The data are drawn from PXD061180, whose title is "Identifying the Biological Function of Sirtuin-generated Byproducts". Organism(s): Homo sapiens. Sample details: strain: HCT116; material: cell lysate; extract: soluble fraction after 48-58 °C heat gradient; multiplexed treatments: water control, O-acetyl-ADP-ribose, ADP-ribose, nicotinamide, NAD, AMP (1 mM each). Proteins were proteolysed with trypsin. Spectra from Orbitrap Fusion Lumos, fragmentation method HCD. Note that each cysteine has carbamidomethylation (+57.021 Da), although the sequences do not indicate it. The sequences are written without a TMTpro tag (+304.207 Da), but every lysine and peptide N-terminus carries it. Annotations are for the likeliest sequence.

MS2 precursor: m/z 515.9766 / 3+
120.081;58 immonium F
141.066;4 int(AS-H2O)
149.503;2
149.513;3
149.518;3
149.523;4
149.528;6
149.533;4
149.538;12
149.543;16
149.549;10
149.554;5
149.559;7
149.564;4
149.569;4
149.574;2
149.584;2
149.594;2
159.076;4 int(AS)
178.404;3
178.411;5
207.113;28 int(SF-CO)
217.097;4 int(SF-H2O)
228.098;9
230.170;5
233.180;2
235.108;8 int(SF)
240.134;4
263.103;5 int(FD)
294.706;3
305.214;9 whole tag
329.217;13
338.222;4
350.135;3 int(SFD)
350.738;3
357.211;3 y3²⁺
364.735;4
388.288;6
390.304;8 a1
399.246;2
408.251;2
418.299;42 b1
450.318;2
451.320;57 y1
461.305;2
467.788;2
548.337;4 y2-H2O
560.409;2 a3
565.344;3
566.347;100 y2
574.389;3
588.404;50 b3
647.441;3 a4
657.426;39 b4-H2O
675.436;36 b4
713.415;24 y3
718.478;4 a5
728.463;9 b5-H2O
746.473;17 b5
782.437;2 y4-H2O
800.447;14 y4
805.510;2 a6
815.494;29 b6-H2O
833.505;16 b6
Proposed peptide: IVASASFDK
Match confidence: 99%
Not ruled out: none close
Modified residues: only the fixed ones
Chemical formula: C58[13C]14H118N12[15N]4O20
Precursor mass error: +1.3 ppm
Explained intensity: 78%
Backbone bonds with an ion: 7 of 8
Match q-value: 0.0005
Protein: Notchless protein homolog 1 (NLE1, Q9NVX2)
Position in protein: 386-394
Organism: Homo sapiens
Observed mass: 1544.908 Da
Order not fixed by the main ion series: V2-A3